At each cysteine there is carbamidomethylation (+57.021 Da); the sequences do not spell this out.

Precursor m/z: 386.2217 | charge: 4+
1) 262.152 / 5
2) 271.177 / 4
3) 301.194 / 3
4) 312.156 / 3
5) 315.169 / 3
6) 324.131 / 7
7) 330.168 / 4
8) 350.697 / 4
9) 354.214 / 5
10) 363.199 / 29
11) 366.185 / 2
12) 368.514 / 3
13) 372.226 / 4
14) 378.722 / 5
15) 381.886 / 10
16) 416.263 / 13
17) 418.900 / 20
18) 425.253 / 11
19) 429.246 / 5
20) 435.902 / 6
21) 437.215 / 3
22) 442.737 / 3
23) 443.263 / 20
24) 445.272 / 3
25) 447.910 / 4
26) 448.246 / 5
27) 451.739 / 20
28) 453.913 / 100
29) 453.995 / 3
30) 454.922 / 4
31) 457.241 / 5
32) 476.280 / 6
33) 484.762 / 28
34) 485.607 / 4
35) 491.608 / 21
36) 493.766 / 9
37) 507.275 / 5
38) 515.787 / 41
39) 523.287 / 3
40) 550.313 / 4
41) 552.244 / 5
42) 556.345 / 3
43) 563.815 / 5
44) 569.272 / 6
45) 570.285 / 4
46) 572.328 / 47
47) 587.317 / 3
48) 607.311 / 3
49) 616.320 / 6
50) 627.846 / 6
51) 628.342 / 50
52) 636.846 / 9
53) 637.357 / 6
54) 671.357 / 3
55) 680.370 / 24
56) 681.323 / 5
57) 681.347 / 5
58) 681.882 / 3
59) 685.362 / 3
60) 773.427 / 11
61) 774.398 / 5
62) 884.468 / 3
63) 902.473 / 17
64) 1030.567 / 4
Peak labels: y4 416.263, y6 +PD 628.342, y7^2 +K 378.722, y8^2 +T 429.246, y9^2 +E 493.766, y10^2 +L 550.313, y13^3 +ATA 448.246, b3 +KAA 271.177, b4 +T 372.226, b5 +A 443.263, b6 +L 556.345, b11^2 563.815, y9-H2O^2 484.762, y12-NH3^2 627.846, b4-H2O 354.214, b5-H2O 425.253, int AATA 315.169
Shortlist:
1. KAATALETKPDGLAR (almost certain, 99%)
Elemental formula: C66H116N20O22 | Calculated mass: 1540.8573 Da | Precursor error: +0.3 ppm | Bond coverage: 9 of 14 | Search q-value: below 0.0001 | Protein: Uncharacterized protein (MXAN_4180, Q1D4R8) | Species: Myxococcus xanthus | Residues the ladder does not order: K1-A2, P10-D11, G12-R15
Likely interfering peptide: GHEIDQLTSR (3+, m/z 385.86): y2 262.152, b3 324.131, y3 363.199, b4 437.215, y4 476.280, b5 552.244

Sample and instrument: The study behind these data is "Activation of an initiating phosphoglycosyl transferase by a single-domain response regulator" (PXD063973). The sample material stems from Myxococcus xanthus DK 1622. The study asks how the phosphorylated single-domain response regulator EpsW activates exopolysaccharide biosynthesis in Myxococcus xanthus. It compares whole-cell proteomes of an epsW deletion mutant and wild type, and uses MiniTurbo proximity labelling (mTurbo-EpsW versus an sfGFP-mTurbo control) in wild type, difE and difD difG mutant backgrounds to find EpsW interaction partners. The sample: strain: DK1622 background; material: cells. The peptides come from proteins digested with trypsin. Fragmentation: HCD; instrument: Orbitrap Exploris 480.